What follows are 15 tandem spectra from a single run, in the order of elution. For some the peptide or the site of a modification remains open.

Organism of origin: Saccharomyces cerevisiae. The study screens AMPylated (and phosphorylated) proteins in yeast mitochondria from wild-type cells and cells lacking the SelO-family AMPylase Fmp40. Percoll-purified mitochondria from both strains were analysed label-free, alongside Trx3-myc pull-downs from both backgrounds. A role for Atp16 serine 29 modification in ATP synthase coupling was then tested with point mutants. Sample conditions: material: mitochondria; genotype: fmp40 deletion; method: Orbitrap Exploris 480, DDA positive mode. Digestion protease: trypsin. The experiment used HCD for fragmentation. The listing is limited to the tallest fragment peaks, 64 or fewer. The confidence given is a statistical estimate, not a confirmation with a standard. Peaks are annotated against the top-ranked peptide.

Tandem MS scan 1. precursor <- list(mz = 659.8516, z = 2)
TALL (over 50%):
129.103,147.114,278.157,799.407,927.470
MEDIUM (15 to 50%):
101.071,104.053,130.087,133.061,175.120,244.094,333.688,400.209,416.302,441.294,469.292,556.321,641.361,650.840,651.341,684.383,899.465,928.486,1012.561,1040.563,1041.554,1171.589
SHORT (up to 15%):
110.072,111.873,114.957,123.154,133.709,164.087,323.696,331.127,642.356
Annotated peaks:
m/z 147.114: y_1
m/z 278.157: y_2
m/z 469.292: b_5
m/z 556.321: b_6
m/z 684.383: b_7
m/z 799.407: b_8
m/z 400.209: b_8++
m/z 927.470: b_9
m/z 1040.563: b_10
m/z 1171.589: b_11
m/z 129.103: y_1-H2O
m/z 130.087: y_1-NH3
m/z 333.688: b_7-H2O++
m/z 441.294: a_5
m/z 1012.561: a_10
m/z 650.840: prec-NH3++
m/z 244.094: int. QD
m/z 331.127: int. SQD
m/z 101.071: imm. Q
m/z 104.053: imm. M
m/z 651.341: prec-NH3++ M+1
Call: RGGVVSQDQLMK with an M+1 precursor
Reliability: 0.90
Could also be: n/a
Theoretical neutral mass: 1316.6871 Da; Matched intensity: 74%; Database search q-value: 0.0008; From protein: Cytochrome oxidase assembly protein SHY1 (SHY1, P53266); Protein positions: 368-379; Observed mass: 1317.689 Da (M+1 peak)

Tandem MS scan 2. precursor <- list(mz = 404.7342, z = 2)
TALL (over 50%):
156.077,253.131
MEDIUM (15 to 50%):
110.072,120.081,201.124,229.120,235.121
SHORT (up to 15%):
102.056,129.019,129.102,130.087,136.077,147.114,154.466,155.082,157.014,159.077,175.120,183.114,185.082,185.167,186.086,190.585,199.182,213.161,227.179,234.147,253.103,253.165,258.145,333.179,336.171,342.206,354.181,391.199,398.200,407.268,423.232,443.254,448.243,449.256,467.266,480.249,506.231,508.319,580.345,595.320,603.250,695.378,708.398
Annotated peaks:
m/z 156.077: y_1
m/z 253.131: y_2
m/z 354.181: y_3
m/z 467.266: y_4
m/z 580.345: y_5
m/z 695.378: y_6
m/z 229.120: b_2
m/z 342.206: b_3
m/z 235.121: y_2-H2O
m/z 336.171: y_3-H2O
m/z 449.256: y_4-H2O
m/z 201.124: a_2
m/z 199.182: int. LL-CO
m/z 227.179: int. LL
m/z 443.254: int. DLLT
m/z 110.072: imm. H
Call: IDLLTPH
Reliability: 0.99
Could also be: n/a
Theoretical neutral mass: 807.4491 Da; Matched intensity: 59%; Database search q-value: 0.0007; From protein: Large ribosomal subunit protein bL19m (IMG1, P25626); Protein positions: 133-139; Observed mass: 807.454 Da

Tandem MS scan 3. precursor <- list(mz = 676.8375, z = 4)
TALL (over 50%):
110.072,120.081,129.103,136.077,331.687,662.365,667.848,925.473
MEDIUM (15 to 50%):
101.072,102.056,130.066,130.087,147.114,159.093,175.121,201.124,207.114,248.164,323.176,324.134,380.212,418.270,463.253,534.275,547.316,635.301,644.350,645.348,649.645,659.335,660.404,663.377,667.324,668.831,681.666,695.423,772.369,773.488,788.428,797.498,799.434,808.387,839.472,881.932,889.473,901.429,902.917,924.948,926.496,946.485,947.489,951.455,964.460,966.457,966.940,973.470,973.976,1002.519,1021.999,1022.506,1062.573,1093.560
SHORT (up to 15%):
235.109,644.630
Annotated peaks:
m/z 147.114: y_1
m/z 418.270: y_4
m/z 547.316: y_5
m/z 660.404: y_6
m/z 773.488: y_7
m/z 772.369: y_14++
m/z 924.948: y_17++
m/z 973.470: y_18++
m/z 1021.999: y_19++
m/z 662.365: b_6
m/z 331.687: b_6++
m/z 380.212: b_7++
m/z 966.457: b_18++
m/z 644.630: b_18+++
m/z 129.103: y_1-H2O
m/z 130.087: y_1-NH3
m/z 201.124: y_4-NH3++
m/z 964.460: y_18-H2O++
m/z 644.350: b_6-H2O
m/z 645.348: b_6-NH3
m/z 323.176: b_6-NH3++
m/z 926.496: b_9-NH3
m/z 463.253: b_9-H2O++
m/z 207.114: int. SF-CO
m/z 235.109: int. SF
m/z 324.134: int. HAD
m/z 534.275: int. PIHAD
m/z 101.072: imm. Q
m/z 102.056: imm. E
m/z 110.072: imm. H
m/z 120.081: imm. F
m/z 973.976: y_18++ M+1
m/z 1022.506: y_19++ M+1
Call: KPIHADPPSFAEQSTSAEILETGIK + a calcium ion in place of two protons (+37.947 Da) (site open)
Reliability: 0.40
Could also be: another sequence or form (confidence 0.60)
Observed mass: 2703.321 Da

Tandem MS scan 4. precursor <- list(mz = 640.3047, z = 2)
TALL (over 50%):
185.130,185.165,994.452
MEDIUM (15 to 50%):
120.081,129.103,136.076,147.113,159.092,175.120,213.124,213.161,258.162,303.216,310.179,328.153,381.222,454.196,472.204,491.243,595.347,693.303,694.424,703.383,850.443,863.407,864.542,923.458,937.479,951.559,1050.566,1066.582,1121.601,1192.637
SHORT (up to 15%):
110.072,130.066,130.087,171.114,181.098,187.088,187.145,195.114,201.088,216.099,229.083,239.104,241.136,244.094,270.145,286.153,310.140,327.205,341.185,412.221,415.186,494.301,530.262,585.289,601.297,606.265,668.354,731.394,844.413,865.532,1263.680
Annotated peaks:
m/z 175.120: y_1
m/z 491.243: y_4
m/z 606.265: y_5
m/z 693.303: y_6
m/z 863.407: y_8
m/z 994.452: y_9
m/z 286.153: b_2
m/z 258.162: a_2
m/z 159.092: imm. W
Call: WVMGLSN[Deamidated]GQMR
Reliability: 0.99
Could also be: n/a
Theoretical neutral mass: 1278.5849 Da; Matched intensity: 20%; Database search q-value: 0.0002; From protein: Uncharacterized ABC transporter ATP-binding protein YDR061W (YDR061W, Q12298); Protein positions: 158-168; Observed mass: 1278.595 Da

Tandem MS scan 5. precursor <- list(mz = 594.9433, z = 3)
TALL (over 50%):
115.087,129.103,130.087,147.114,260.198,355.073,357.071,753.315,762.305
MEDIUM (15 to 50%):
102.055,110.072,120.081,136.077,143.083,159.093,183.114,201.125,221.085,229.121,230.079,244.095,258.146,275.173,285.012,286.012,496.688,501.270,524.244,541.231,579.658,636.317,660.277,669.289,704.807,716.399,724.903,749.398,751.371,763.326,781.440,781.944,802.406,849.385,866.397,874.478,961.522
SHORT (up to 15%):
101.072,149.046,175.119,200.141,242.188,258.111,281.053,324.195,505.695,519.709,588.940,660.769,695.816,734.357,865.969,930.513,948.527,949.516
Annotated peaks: none
Call: unidentified
Observed mass: 1781.808 Da

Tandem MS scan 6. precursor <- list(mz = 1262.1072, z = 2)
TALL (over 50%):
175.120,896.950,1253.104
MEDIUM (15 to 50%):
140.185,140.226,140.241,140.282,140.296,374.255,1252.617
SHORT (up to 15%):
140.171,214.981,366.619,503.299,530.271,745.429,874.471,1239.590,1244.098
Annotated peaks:
m/z 175.120: y_1
m/z 374.255: y_3
m/z 503.299: y_4
m/z 745.429: y_6
m/z 874.471: y_7
m/z 896.950: y_15++
m/z 1252.617: prec-H2O++
m/z 1253.104: prec-NH3++
Call: SVQGWGDTAQEFGREELEEAKR with an M+1 precursor
Reliability: 0.90
Could also be: n/a
Theoretical neutral mass: 2521.1833 Da; Matched intensity: 65%; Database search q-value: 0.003; From protein: Mitochondrial outer membrane protein OM45 (OM45, P16547); Protein positions: 219-240; Observed mass: 2522.200 Da (M+1 peak)

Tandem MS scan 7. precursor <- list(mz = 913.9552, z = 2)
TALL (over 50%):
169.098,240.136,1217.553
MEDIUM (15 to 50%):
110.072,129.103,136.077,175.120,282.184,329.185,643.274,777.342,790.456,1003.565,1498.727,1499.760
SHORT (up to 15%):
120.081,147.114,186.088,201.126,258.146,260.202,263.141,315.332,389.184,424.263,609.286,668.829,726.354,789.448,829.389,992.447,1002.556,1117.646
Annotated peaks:
m/z 147.114: y_1
m/z 643.274: y_5
m/z 829.389: y_7
m/z 992.447: y_8
m/z 1217.553: y_10
m/z 609.286: y_10++
m/z 1498.727: y_13
m/z 258.146: b_3
m/z 329.185: b_4
m/z 129.103: y_1-H2O
m/z 169.098: b_2-H2O
m/z 240.136: b_3-H2O
m/z 282.184: int. PAI
m/z 389.184: int. PQY
m/z 136.077: imm. Y
Call: VSAAPAIPQYSVSDYMK
Reliability: 0.90
Could also be: n/a
Theoretical neutral mass: 1825.8920 Da; Matched intensity: 64%; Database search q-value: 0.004; From protein: Mitochondrial phosphate carrier protein (MIR1, P23641); Protein positions: 3-19; Observed mass: 1825.896 Da

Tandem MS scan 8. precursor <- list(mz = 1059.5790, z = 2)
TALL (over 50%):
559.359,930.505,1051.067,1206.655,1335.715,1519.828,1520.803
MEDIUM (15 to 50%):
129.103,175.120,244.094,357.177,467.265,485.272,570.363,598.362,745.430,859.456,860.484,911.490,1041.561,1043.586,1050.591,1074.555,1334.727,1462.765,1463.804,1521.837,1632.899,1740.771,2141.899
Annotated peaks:
m/z 175.120: y_1
m/z 559.359: y_5
m/z 745.430: y_7
m/z 859.456: y_8
m/z 930.505: y_9
m/z 1043.586: y_10
m/z 1206.655: y_11
m/z 1334.727: y_12
m/z 1462.765: y_13
m/z 1632.899: y_15
m/z 485.272: b_4
m/z 598.362: b_5
m/z 911.490: b_8
m/z 1074.555: b_9
m/z 467.265: b_4-H2O
m/z 570.363: a_5
m/z 244.094: int. NE
m/z 357.177: int. LNE
Call: KLNELGQQYIANADLSALR with an M+1 precursor
Reliability: 0.99
Could also be: n/a
Theoretical neutral mass: 2116.1277 Da; Matched intensity: 59%; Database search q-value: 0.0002; From protein: RNA-binding protein RMD9, mitochondrial (RMD9, P53140); Protein positions: 510-528; Observed mass: 2117.143 Da (M+1 peak)

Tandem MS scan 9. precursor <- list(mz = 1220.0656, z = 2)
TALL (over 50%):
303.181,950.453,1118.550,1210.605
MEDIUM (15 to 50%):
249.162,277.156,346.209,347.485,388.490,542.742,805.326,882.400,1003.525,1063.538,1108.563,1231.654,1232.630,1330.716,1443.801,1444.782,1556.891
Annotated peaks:
m/z 346.209: y_3
m/z 950.453: y_9
m/z 1063.538: y_10
m/z 1210.605: y_11
m/z 277.156: b_2
m/z 249.162: a_2
Call: YIVDTNNM[Oxidation]NFFITSDSDVQAK with an M+1 precursor
Reliability: 0.40
Could also be: YIVDTNN[Deamidated]M[Oxidation]NFFITSDSDVQAK (confidence 0.15); YIVDTN[Deamidated]NM[Oxidation]NFFITSDSDVQAK (confidence 0.15); YIVDTNNM[Oxidation]N[Deamidated]FFITSDSDVQAK (confidence 0.10)
Deamidation and a 13C precursor both add about 1 Da.
From protein: Presequence protease, mitochondrial (CYM1, P32898); Protein positions: 747-767; Observed mass: 2438.117 Da (M+1 peak)

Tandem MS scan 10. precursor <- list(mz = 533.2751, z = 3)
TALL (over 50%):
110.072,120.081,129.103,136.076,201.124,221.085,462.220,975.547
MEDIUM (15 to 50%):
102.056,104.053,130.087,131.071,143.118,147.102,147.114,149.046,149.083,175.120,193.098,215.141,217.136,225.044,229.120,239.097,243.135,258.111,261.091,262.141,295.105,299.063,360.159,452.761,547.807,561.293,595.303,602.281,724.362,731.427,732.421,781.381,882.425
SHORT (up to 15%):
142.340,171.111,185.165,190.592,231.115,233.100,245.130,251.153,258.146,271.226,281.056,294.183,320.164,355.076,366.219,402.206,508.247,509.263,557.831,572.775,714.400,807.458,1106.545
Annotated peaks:
m/z 147.114: y_1
m/z 262.141: y_2
m/z 462.220: y_4
m/z 561.293: y_5
m/z 724.362: y_6
m/z 781.381: y_7
m/z 882.425: y_8
m/z 261.091: b_2
m/z 360.159: b_3
m/z 602.281: b_5
m/z 129.103: y_1-H2O
m/z 130.087: y_1-NH3
m/z 1106.545: y_10-H2O
m/z 233.100: a_2
m/z 320.164: int. GYV
m/z 102.056: imm. E
m/z 104.053: imm. M
m/z 136.076: imm. Y
Call: MEVIELTGYVAEDK with an M+1 precursor
Reliability: 0.90
Could also be: n/a
Theoretical neutral mass: 1595.7753 Da; Matched intensity: 36%; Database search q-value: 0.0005; From protein: Lon protease homolog, mitochondrial (PIM1, P36775); Protein positions: 763-776; Observed mass: 1596.803 Da (M+1 peak)

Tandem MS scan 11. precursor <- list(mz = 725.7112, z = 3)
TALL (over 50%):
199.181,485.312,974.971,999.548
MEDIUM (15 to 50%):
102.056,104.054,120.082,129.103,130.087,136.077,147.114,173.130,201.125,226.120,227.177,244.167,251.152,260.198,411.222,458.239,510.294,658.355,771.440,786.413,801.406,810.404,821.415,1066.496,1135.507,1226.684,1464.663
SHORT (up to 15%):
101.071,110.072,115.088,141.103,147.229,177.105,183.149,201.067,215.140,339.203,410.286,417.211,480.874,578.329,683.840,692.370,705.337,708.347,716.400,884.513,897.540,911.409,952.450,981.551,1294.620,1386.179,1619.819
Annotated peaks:
m/z 147.114: y_1
m/z 260.198: y_2
m/z 485.312: y_4
m/z 801.406: y_7
m/z 952.450: y_8
m/z 705.337: y_12++
m/z 1619.819: y_14
m/z 810.404: y_14++
m/z 974.971: y_17++
m/z 227.177: b_2
m/z 129.103: y_1-H2O
m/z 130.087: y_1-NH3
m/z 199.181: a_2
m/z 339.203: int. PQL
m/z 101.071: imm. Q
m/z 102.056: imm. E
Call: ILSLEPLNIETENSDPQLK + a sodium ion in place of a proton (+21.982 Da) (site open)
Reliability: 0.40
Could also be: another sequence or form (confidence 0.60)
Observed mass: 2174.112 Da

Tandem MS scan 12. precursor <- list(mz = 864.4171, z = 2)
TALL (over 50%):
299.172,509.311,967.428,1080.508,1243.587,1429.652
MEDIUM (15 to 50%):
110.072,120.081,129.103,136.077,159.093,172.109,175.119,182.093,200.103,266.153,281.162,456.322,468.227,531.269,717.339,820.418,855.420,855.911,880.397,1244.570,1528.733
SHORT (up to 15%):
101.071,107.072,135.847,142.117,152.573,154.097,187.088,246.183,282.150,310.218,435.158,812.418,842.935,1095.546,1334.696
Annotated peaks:
m/z 175.119: y_1
m/z 531.269: y_4
m/z 717.339: y_6
m/z 880.397: y_7
m/z 967.428: y_8
m/z 1080.508: y_9
m/z 1243.587: y_10
m/z 1429.652: y_11
m/z 1528.733: y_12
m/z 200.103: b_2
m/z 299.172: b_3
m/z 182.093: b_2-H2O
m/z 281.162: b_3-H2O
m/z 282.150: b_3-NH3
m/z 468.227: b_4-NH3
m/z 101.071: a_1
m/z 172.109: a_2
m/z 855.420: prec-H2O++
m/z 855.911: prec-NH3++
m/z 136.077: imm. Y
m/z 159.093: imm. W
Call: QAVWYISYGEW[Oxidation]GPR
Reliability: 0.70
Could also be: another sequence or form (confidence 0.30)
Observed mass: 1726.820 Da

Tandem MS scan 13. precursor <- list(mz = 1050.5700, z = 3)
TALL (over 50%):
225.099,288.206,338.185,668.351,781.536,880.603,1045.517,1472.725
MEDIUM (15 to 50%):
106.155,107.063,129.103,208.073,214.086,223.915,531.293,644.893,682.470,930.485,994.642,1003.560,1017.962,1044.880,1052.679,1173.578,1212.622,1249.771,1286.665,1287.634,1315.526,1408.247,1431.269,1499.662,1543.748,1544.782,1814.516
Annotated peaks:
m/z 288.206: y_2
m/z 531.293: y_4
m/z 668.351: y_5
m/z 930.485: y_7
m/z 1045.517: y_8
m/z 1173.578: y_9
m/z 1286.665: y_10
m/z 1472.725: y_12
m/z 1543.748: y_13
m/z 682.470: b_6
m/z 781.536: b_7
m/z 880.603: b_8
m/z 994.642: b_10
m/z 1249.771: b_13
m/z 1431.269: b_28++
m/z 644.893: b_14-H2O++
Call: RLLSIVVVGGGPTGVEAAGELQDYVHQDLR with an M+1 precursor
Reliability: 0.90
Could also be: n/a
Theoretical neutral mass: 3147.6677 Da; Matched intensity: 57%; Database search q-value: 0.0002; From protein: Rotenone-insensitive NADH-ubiquinone oxidoreductase, mitochondrial (NDI1, P32340); Protein positions: 227-256; Observed mass: 3148.688 Da (M+1 peak)

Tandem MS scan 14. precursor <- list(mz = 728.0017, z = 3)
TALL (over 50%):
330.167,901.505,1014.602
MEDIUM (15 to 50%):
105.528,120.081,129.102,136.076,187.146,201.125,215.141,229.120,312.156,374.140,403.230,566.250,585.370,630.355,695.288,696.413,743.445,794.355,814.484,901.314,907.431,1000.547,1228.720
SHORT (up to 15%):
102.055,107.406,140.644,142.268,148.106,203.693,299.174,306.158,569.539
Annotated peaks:
m/z 306.158: y_2
m/z 566.250: y_4
m/z 695.288: y_5
m/z 794.355: y_6
m/z 907.431: y_7
m/z 102.055: imm. E
Call: VDTIDDPEM[Oxidation]LELVEMEMR with an M+1 precursor
Reliability: 0.90
Could also be: n/a
Theoretical neutral mass: 2179.9687 Da; Matched intensity: 15%; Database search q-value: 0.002; From protein: Elongation factor Tu, mitochondrial (TUF1, P02992); Protein positions: 174-191; Observed mass: 2180.983 Da (M+1 peak)

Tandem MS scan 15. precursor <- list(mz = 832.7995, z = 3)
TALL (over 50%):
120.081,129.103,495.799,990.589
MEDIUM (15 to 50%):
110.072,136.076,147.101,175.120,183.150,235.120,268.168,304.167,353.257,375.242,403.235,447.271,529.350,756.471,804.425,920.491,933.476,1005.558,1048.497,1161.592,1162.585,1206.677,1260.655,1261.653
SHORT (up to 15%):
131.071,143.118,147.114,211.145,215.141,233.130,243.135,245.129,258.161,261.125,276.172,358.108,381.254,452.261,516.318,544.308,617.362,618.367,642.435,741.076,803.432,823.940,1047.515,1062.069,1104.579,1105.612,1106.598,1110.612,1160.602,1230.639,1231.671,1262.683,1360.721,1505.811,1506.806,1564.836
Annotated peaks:
m/z 175.120: y_1
m/z 529.350: y_5
m/z 642.435: y_6
m/z 756.471: y_7
m/z 447.271: y_8++
m/z 990.589: y_9
m/z 495.799: y_9++
m/z 1105.612: y_10
m/z 1206.677: y_11
m/z 920.491: y_16++
m/z 1005.558: y_18++
m/z 1062.069: y_19++
m/z 1110.612: y_20++
m/z 276.172: b_2
m/z 1505.811: b_13
m/z 1104.579: b_20++
m/z 544.308: y_10-H2O++
m/z 258.161: b_2-H2O
m/z 268.168: int. PLG
m/z 381.254: int. PLGL
m/z 110.072: imm. H
m/z 120.081: imm. F
m/z 136.076: imm. Y
m/z 1506.806: b_13 M+1
Call: KFPLGLYLDEITDPHNIGAIIR with an M+1 precursor
Reliability: 0.99
Could also be: n/a
Theoretical neutral mass: 2494.3584 Da; Matched intensity: 43%; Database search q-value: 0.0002; From protein: rRNA methyltransferase 1, mitochondrial (MRM1, P25270); Protein positions: 239-260; Observed mass: 2495.377 Da (M+1 peak)